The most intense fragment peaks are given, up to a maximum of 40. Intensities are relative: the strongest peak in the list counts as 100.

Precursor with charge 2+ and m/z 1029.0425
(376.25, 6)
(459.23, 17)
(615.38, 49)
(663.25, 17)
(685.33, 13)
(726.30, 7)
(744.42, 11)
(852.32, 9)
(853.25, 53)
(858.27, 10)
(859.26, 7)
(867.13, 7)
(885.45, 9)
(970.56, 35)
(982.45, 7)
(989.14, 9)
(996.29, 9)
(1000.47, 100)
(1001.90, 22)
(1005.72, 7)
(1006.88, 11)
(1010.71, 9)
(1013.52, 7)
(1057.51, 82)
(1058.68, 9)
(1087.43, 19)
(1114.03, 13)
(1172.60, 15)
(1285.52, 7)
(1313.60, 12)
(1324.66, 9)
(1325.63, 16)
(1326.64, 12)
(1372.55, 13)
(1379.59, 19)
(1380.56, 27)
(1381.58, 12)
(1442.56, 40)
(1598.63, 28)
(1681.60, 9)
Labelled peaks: 376.25 = y1 +K(tmt), 615.38 = y4 +PAA, 744.42 = y5 +E, 970.56 = y7 +PE, 1057.51 = y8 +S, 1172.60 = y9 +D, 1372.55 = y11 +SL, 1598.63 = y13 +PE, 459.23 = b3 +(tmt)-GAT, 685.33 = b5 +PE, 885.45 = b7 +SL, 1000.47 = b8 +D, 1087.43 = b9 +S, 1313.60 = b11 +PE, 1442.56 = b12 +E, 726.30 = y5-H2O, 982.45 = b8-H2O, 1058.68 = y8 isotope
Candidate: (tmt)-GATPESLDSPEEPAAK(tmt)
How sure: 99%
Not ruled out: none found
Chemical formula: C83[13C]8H147N19[15N]2O32; Monoisotopic mass: 2056.0730 Da; Mass error: -1.2 ppm; Cleavages seen: 8 of 15; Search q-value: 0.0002; Precursor neutral mass: 2056.070 Da; Stretches of unproven order: G1-T3, P4-E5, S6-L7, P10-E11, P13-A15

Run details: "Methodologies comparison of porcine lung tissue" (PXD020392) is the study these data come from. The sample is from Sus scrofa domesticus. Conditions of this sample: material: lung tissue; tmt mix: control and hydrogen sulfide inhalation lung samples; fraction: fraction 4. enzyme=trypsin. Instrument: Orbitrap Fusion Lumos, CID. Fragment m/z values are accurate only to about 0.5.